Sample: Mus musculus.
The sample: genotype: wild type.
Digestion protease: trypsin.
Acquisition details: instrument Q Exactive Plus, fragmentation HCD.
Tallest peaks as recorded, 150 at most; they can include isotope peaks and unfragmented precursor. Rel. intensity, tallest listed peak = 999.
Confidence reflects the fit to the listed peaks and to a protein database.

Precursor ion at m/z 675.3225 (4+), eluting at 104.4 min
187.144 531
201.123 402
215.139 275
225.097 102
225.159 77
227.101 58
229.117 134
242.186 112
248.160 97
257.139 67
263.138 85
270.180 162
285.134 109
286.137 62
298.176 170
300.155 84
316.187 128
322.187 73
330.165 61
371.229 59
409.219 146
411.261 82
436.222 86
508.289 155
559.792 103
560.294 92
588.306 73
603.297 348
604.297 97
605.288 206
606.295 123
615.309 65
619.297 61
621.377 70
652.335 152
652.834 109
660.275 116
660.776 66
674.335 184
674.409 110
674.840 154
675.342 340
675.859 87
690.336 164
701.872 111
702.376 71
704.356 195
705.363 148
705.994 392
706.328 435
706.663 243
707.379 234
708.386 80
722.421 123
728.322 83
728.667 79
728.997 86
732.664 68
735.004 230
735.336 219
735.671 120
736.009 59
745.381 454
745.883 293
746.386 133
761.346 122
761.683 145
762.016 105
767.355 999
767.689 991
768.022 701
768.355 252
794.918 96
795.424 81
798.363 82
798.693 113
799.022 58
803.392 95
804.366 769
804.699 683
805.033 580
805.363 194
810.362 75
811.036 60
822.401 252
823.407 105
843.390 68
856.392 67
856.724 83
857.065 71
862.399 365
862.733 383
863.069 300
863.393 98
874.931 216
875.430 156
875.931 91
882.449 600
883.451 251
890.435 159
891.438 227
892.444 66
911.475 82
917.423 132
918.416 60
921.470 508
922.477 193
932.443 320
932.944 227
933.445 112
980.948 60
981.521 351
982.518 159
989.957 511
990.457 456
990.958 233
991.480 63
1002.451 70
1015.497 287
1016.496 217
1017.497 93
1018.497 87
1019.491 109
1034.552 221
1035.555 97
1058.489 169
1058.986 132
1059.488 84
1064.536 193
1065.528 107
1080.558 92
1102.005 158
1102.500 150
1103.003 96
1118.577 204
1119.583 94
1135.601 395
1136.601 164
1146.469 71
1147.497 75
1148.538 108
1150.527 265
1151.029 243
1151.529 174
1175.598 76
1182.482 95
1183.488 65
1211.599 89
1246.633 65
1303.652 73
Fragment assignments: 767.355 y19^3+ | 767.689 y19^3+ isotope | 768.022 y19^3+ 2nd isotope | 882.449 y7 | 187.144 int(TI-28) | 989.957 y16^2+ | 990.457 y16^2+ isotope | 745.381 y12^2+ | 706.328 y17^3+ isotope | 201.123 int(VE-28) | 705.994 y17^3+ | 862.733 y22^3+ isotope | 862.399 y22^3+ | 981.521 y8 | 932.443 y15^2+ | 863.069 y22^3+ 2nd isotope | 745.883 y12^2+ isotope | 215.139 int(TI) | 1150.527 y19^2+ | 768.355 y19^3+ 3rd isotope | 883.451 y7 isotope | 1151.029 y19^2+ isotope | 706.663 y17^3+ 2nd isotope | 990.958 y16^2+ 2nd isotope | 735.004 y18^3+ | 932.944 y15^2+ isotope | 735.336 y18^3+ isotope | 874.931 y14^2+ | 1151.529 y19^2+ 2nd isotope | 1058.489 y17^2+ | 270.180 b3 | 982.518 y8 isotope | 1102.005 y18^2+ | 875.430 y14^2+ isotope | 508.289 y4 | 652.335 y10^2+ | 1102.500 y18^2+ isotope | 409.219 y3 | 229.117 int(VE) | 746.386 y12^2+ 2nd isotope | 1058.986 y17^2+ isotope | 722.421 y6 | 735.671 y18^3+ 2nd isotope | 242.186 a3 | 933.445 y15^2+ 2nd isotope | 701.872 y11^2+ | 652.834 y10^2+ isotope | 225.097 int(SH) | 794.918 y13^2+ | 1103.003 y18^2+ 2nd isotope | 875.931 y14^2+ 2nd isotope | 1059.488 y17^2+ 2nd isotope | 795.424 y13^2+ isotope | 1175.598 y9 | 810.362 y20^3+ | 322.187 y2 | 1303.652 y10 | 588.306 y9^2+ | 702.376 y11^2+ isotope | 621.377 y5 | 843.390 y21^3+ | 286.137 int(GVE) | 980.948 y16-18^2+ | 736.009 y18^3+ 3rd isotope | 227.101 int(EP)
Candidates, best first:
1. LGVEPSHDDC(cam)VSVQH(cam)VC(cam)TIVSFR 70%
2. anything else 30%
Measured neutral mass: 2697.261 Da